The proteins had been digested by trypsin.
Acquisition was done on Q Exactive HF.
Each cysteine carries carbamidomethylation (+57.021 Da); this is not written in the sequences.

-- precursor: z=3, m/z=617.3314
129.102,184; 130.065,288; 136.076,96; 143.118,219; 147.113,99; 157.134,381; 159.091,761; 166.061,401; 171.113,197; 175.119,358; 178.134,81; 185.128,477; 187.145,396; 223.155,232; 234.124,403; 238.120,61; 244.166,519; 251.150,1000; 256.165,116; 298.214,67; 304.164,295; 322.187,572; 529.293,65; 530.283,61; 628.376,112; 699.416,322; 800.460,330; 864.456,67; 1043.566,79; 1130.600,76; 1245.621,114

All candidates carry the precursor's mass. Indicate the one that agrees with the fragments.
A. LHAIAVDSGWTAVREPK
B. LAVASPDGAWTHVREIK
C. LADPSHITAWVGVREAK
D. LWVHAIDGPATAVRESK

Result: A, LHAIAVDSGWTAVREPK.

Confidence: good, 90%
Matched peaks: 147.113 [y(1)], 244.166 [y(2)], 628.376 [y(5)], 699.416 [y(6)], 800.460 [y(7)], 1043.566 [y(9)], 1130.600 [y(10)], 1245.621 [y(11)], 251.150 [b(2)], 322.187 [b(3)], 864.456 [b(9)], 129.102 [y(1)-18], 223.155 [a(2)], 143.118 [internal AV-28], 157.134 [internal AI-28], 171.113 [internal AV], 185.128 [internal AI], 256.165 [internal AIA], 159.091 [imm. W]